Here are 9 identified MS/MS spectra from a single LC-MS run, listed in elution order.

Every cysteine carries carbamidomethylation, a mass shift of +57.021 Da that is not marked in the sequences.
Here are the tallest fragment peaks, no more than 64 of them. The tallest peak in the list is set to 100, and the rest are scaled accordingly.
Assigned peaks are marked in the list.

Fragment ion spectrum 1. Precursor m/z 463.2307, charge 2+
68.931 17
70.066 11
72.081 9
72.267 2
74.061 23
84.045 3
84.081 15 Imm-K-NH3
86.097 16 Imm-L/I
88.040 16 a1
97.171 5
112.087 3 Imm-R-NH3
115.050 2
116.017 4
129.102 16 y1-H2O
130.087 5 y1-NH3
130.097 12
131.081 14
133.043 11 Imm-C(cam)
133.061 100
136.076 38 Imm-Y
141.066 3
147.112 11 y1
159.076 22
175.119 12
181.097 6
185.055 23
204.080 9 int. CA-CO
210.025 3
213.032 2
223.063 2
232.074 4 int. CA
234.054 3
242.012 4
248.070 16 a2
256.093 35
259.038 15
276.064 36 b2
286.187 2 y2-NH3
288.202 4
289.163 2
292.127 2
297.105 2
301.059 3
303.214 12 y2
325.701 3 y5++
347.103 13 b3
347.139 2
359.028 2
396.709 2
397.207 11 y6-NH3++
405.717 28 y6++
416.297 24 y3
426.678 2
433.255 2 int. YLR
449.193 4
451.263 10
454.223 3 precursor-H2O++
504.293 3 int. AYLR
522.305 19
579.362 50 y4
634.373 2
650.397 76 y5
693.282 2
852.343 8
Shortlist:
  DCAYLRK [99%]
Precursor error: -2.0 ppm
Matched intensity: 51%
Neutral mass: 924.447 Da

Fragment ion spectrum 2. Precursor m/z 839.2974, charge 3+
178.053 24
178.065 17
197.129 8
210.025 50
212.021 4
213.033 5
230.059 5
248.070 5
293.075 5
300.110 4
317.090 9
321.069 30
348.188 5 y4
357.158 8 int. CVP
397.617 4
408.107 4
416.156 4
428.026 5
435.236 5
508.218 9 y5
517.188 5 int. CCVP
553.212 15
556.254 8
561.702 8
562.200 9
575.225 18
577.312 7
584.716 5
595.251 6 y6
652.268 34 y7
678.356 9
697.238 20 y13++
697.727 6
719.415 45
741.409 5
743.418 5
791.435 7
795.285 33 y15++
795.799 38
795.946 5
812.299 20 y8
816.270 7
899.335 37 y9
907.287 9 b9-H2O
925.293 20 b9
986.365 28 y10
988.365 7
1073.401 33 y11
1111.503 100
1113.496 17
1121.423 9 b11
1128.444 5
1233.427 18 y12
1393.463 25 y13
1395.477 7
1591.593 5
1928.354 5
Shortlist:
  GGCGSSCCVPVCCSSSCGSCGGSK isolated at M+2 [90%]
Matched intensity: 38%
Neutral mass: 2514.870 Da (M+2 peak)

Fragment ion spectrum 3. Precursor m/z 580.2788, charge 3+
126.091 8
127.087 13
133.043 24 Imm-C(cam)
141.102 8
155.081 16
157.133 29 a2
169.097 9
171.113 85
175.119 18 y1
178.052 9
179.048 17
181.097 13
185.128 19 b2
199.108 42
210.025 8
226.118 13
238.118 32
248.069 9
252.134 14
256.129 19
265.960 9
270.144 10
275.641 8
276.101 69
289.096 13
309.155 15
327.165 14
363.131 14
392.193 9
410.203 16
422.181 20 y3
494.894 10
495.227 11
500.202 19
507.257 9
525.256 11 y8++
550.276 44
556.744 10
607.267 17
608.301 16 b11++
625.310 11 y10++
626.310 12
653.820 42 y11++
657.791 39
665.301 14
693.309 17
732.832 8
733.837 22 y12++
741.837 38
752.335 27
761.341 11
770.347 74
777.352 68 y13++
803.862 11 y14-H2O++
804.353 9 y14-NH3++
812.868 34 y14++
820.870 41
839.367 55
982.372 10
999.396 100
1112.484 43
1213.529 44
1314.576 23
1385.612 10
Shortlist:
  LASCGSLLCRPTCSR isolated at M+1 [99%]
Matched intensity: 22%
Neutral mass: 1737.815 Da (M+1 peak)

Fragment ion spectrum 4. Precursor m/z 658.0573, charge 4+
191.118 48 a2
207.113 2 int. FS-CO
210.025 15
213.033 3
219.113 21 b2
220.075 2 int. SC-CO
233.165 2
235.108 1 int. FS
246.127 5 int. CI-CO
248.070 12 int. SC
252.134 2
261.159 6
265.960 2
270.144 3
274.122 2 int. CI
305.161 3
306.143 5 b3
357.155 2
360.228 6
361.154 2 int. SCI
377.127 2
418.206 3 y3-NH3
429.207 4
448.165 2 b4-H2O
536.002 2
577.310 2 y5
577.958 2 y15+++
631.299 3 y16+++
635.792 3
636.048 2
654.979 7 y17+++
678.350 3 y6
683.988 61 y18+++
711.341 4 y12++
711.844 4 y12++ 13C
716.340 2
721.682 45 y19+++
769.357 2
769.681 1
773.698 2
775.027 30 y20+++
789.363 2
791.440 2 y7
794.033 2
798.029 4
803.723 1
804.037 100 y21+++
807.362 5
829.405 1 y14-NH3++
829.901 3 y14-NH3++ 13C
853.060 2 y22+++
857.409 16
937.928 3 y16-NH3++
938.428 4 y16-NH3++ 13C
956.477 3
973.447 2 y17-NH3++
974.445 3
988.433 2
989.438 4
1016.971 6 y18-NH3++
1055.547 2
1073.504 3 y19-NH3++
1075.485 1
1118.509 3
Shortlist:
  AFSCISACGPRPGRCCITAAPYR isolated at M+1 [99%]
Matched intensity: 78%
Neutral mass: 2628.200 Da (M+1 peak)

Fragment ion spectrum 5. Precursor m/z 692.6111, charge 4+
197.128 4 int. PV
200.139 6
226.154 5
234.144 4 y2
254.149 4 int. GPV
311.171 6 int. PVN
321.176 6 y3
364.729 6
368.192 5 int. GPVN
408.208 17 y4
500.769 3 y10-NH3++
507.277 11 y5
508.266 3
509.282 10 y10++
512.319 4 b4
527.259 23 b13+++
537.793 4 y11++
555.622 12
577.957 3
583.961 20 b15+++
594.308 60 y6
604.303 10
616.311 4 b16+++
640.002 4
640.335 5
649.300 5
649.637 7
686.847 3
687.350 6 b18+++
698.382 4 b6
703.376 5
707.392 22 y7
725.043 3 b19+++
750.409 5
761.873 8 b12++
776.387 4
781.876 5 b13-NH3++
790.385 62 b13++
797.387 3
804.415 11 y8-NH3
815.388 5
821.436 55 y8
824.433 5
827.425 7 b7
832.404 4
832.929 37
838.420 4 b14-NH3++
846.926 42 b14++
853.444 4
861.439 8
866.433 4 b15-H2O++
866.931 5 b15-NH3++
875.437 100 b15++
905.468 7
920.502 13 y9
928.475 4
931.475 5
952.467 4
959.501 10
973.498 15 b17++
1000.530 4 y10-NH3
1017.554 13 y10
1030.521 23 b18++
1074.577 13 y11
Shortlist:
  RLLEGEEHRLCEGIGPVNISVSSSK isolated at M+1 [99%]
Matched intensity: 77%
Neutral mass: 2766.415 Da (M+1 peak)

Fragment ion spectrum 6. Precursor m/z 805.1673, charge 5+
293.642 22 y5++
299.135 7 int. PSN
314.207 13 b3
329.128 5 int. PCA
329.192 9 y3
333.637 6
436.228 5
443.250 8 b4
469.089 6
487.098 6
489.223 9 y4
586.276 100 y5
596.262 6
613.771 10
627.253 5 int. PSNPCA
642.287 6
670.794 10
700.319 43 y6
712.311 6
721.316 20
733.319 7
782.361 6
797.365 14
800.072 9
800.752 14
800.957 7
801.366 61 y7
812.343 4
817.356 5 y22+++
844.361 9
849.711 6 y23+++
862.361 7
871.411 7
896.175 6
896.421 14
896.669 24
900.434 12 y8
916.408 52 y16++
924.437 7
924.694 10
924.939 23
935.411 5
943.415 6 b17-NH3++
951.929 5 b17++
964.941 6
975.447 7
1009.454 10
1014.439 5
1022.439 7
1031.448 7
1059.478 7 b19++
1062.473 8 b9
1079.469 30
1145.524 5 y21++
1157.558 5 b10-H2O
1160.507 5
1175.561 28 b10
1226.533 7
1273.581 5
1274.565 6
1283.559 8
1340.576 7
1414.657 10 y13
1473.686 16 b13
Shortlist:
  SLLESEDCKLPSNPCATTNACEKPIGSCVTNPCGPR isolated at M+2 [90%]
Matched intensity: 55%
Neutral mass: 4020.800 Da (M+2 peak)

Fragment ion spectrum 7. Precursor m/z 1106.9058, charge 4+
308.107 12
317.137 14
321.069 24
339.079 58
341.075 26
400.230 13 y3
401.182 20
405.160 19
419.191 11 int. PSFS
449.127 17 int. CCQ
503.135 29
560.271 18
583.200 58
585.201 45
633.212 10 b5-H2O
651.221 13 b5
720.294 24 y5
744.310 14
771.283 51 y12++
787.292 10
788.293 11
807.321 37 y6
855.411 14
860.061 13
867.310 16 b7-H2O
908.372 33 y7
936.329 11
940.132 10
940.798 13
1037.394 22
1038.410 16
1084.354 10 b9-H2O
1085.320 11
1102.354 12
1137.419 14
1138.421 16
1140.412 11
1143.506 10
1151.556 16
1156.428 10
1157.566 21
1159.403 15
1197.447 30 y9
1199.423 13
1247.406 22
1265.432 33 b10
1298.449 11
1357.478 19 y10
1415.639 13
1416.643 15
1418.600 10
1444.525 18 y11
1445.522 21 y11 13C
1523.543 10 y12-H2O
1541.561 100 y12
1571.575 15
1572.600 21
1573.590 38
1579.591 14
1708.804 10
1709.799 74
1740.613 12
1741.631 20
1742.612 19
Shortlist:
  TCCQTSFCGYPSFSISGTCGSSCCQPSCCETSCCQPR isolated at M+3 [85%]
  TCCQTSFCGYPSFSISGTCGSSCCQ[+0.9840]PSCCETSCCQPR isolated at M+2 [5%]
The extra dalton could be deamidation or an isotope peak.
Matched intensity: 34%
Neutral mass: 4423.594 Da (M+3 peak)

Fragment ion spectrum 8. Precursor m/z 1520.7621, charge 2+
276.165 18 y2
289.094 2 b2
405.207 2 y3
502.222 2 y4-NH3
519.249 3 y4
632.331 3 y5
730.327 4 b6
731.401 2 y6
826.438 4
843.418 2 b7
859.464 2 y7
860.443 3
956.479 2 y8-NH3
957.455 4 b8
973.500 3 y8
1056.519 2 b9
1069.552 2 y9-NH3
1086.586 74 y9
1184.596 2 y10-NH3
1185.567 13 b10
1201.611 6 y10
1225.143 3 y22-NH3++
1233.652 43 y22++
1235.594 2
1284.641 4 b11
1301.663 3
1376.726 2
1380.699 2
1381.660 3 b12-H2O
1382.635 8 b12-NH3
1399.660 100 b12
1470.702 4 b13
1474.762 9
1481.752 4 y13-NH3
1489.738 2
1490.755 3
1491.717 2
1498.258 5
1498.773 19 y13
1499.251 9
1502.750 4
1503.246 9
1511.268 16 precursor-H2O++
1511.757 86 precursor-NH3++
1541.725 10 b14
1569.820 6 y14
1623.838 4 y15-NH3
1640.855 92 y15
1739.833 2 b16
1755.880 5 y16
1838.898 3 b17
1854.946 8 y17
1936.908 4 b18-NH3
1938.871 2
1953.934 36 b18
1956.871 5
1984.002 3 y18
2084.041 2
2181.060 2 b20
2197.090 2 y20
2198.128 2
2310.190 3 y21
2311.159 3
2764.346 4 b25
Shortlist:
  CQLGDRLNVEVDAAPTVDLNQVLNETR isolated at M+1 [99%]
Matched intensity: 90%
Neutral mass: 3039.510 Da (M+1 peak)

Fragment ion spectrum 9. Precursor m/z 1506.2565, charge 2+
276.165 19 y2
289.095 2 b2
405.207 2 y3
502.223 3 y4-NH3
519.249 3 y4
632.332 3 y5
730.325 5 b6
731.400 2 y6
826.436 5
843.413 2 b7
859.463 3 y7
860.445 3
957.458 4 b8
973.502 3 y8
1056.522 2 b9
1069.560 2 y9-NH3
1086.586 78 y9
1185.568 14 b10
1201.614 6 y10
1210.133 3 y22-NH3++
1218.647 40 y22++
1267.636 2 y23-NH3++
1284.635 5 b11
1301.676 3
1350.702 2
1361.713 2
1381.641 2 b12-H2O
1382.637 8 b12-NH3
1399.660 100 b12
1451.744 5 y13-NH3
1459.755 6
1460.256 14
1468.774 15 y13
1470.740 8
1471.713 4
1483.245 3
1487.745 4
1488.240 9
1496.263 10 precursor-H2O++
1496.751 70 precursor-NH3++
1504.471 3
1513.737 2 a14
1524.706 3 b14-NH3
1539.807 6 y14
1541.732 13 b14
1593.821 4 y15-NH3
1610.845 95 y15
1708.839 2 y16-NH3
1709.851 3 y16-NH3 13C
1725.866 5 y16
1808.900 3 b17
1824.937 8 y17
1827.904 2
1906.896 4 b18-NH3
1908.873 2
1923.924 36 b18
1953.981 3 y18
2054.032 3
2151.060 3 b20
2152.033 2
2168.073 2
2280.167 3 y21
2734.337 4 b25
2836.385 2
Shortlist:
  CQLGDRLNVEVDAAPAVDLNQVLNETR isolated at M+2 [99%]
Matched intensity: 89%
Neutral mass: 3010.498 Da (M+2 peak)

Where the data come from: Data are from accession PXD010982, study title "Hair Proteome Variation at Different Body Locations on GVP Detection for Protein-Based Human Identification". The biological material was derived from Homo sapiens. Single hairs solubilised by ultrasonication in DTT/ammonium bicarbonate/sodium dodecanoate, alkylated, detergent removed by ethyl acetate extraction, spin-filter concentrated, trypsin digested; nano-LC C18 107-min gradient, Q Exactive Plus, positive mode, data-dependent top-10 HCD. Sample conditions: material: hair. Digestion was done with trypsin. MS2 fragmentation method: HCD.